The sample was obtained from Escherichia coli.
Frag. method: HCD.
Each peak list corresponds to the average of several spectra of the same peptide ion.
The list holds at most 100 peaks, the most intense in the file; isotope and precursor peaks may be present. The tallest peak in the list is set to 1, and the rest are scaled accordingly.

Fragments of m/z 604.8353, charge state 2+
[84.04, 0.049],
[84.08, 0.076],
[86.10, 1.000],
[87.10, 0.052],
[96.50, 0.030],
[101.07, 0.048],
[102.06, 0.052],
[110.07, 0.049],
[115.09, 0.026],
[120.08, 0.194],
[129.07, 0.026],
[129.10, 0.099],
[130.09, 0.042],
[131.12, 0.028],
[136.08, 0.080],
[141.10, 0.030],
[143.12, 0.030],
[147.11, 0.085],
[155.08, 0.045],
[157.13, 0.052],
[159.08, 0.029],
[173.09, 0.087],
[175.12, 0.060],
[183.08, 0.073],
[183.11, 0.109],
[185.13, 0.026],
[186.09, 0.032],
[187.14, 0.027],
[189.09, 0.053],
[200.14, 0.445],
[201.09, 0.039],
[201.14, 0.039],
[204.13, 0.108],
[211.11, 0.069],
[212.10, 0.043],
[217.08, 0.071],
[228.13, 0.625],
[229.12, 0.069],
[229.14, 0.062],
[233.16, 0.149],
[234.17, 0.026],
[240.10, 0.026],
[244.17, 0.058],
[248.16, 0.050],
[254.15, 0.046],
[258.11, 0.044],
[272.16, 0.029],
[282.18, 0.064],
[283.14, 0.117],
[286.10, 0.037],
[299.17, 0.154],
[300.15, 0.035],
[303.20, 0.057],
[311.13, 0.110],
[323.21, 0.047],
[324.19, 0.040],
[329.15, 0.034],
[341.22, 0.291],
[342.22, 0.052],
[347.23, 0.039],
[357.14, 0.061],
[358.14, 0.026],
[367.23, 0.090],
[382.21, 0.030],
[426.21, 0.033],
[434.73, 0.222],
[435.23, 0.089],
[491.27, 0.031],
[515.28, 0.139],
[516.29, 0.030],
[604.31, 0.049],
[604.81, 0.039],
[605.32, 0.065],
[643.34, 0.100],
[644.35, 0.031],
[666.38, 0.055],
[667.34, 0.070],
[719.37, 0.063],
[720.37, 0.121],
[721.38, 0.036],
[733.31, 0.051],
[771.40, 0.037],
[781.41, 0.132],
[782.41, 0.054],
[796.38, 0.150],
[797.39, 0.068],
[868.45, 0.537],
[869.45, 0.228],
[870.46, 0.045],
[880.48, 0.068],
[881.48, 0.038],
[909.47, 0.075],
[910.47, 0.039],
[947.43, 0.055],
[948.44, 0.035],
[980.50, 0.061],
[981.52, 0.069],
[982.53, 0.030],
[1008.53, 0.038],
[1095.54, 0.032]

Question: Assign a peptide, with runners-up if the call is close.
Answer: NLLPQGAPSSPK
Assignment confidence: 99%
Could also be: none found

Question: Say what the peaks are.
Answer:
147.11: y1
244.17: y2
515.28: y5
643.34: y7
771.40: y8
868.45: y9
434.73: y9++
491.27: y10++
228.13: b2
341.22: b3
129.10: y1-H2O
130.09: y1-NH3
211.11: b2-NH3
323.21: b3-H2O
324.19: b3-NH3
200.14: a2
129.07: GA internal
186.09: QG internal
283.14: PQG internal
84.04: immonium Q-NH3
84.08: immonium K-NH3
86.10: immonium L/I
101.07: immonium Q
87.10: immonium L/I isotope
201.14: a2 isotope
229.14: b2 isotope
342.22: b3 isotope
435.23: y9++ isotope
516.29: y5 isotope
644.35: y7 isotope
869.45: y9 isotope
870.46: y9 2nd isotope

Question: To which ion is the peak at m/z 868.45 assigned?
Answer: The ion at m/z 868.45 is y9, corresponding to the last 9 residues (PQGAPSSPK), charge 1+.